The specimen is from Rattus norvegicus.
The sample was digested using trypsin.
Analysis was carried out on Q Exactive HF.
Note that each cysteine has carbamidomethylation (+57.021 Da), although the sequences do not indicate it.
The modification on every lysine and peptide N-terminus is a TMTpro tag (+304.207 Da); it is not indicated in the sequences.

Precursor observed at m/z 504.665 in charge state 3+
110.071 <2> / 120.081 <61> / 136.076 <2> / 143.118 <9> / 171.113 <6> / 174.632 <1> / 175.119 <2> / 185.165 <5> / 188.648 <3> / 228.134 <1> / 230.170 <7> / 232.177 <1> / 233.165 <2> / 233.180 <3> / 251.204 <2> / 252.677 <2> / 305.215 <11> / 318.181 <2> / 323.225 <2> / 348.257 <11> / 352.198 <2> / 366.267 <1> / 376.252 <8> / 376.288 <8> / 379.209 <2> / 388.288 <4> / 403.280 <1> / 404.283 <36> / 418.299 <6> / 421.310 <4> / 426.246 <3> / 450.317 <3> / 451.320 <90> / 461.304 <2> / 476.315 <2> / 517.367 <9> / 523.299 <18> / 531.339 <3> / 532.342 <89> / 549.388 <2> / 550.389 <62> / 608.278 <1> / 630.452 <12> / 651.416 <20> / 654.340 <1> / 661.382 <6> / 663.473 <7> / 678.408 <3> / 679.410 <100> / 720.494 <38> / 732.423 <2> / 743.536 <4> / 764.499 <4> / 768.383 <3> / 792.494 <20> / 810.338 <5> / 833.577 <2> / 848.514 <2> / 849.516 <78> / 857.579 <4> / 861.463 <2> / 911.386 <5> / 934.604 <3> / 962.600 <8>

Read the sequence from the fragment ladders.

The neutral mass of the precursor (m/z 504.665, 3+) is 1510.973 Da.

y series from the C-terminal end, starting value H2O + H+ (19.018):
y1 451.320: +432.302 = K(+304.21)
y2 550.389: +99.069 = V
y3 663.473: +113.084 = L/I
y4 720.494: +57.021 = G
y5 833.577: +113.083 = L/I
Going from the last y ion to the whole peptide (MH+): 678.40 = a stretch of undetermined residues

b series, N-terminal residue first, counted from a proton (1.007):
b1 404.283: +403.276 = V with the terminal +304.21
b2 532.342: +128.059 = Q
b3 679.410: +147.068 = F
b4 792.494: +113.084 = L/I
b5 849.516: +57.022 = G
b6 962.600: +113.084 = L/I
The last b ion falls 531.37 short of MH+ minus water, which corresponds to a gap consistent with K(+304.21) + V

The spectrum matches VQFLGLVK, whose calculated mass is 1510.973 Da. The steps do not tell L from I, so the letters chosen there are not shown by the ladders.

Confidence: secure
Labelled peaks:
F immonium 120.08
internal-LG-CO 143.12
internal-LG 171.11
intact tag 305.22
internal-FLG 318.18
a(1) 376.29
b(1) 404.28
y(1) 451.32
b(2) 532.34
y(2) 550.39
a(3) 651.42
y(3) 663.47
b(3) 679.41
y(4) 720.49
a(4) 764.50
b(4) 792.49
y(5) 833.58
b(5) 849.52
a(6) 934.60
b(6) 962.60